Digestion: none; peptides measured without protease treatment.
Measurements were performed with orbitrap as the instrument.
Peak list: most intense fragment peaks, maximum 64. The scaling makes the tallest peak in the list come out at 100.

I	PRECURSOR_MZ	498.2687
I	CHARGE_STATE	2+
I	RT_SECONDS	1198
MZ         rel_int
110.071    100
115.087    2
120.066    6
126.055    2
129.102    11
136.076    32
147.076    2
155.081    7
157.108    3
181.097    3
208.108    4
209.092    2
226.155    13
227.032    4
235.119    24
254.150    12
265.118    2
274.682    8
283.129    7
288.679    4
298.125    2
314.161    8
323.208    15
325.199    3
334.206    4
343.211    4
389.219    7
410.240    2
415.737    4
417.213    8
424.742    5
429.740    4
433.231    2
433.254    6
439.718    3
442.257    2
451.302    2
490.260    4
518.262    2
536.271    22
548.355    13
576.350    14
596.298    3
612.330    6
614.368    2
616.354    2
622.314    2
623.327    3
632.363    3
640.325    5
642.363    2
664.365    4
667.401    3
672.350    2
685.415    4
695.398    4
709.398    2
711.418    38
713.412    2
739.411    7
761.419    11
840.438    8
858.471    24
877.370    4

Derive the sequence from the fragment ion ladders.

The precursor appears at m/z 498.2687 with charge 2+; its neutral mass is 994.523 Da.

y series, read from the C-terminus, beginning at water plus a proton (19.018):
y1 120.066: +101.048 = T
y2 283.129: +163.063 = Y
y 536.271: +253.142 = a gap that may be P + R (this step gives no order)
y 664.365: +128.094 = K
y 761.419: +97.054 = P
y 858.471: +97.052 = P
Remainder from the last y ion to MH+: 137.06 = H

b series read N-terminus first; origin at a proton (1.007):
b2 235.119: +234.112 = a gap that may be A + Y, or F + S, or H + P (this step gives no order)
b 713.412: +478.293 = an unresolved gap
End of the b ladder to MH+ - H2O: 264.11 = a gap that may be T + Y (this step gives no order)

That gives HPPK{253.142}YT; these steps do not settle the rest.

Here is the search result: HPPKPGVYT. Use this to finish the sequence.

253.142 = PGV (calculated 253.143)
Its calculated mass is 994.524 Da, and the precursor gives 994.523.

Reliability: 99%
Assigned peaks: imm H 110.071, y1+ 120.066, imm Y 136.076, PG internal 155.081, PK internal 226.155, b2+ 235.119, PGV internal 254.150, y2-H2O+ 265.118, y2+ 283.129, b3-H2O+ 314.161, PPK internal 323.208, PGVY internal 417.213, y8++ 429.740, b4-H2O+ 442.257, y5-H2O+ 518.262, y5+ 536.271, PPKPGV internal 576.350, PKPGVY internal 642.363, y6+ 664.365, a7+ 685.415, b7-H2O+ 695.398, b7+ 713.412, y7+ 761.419, y8+ 858.471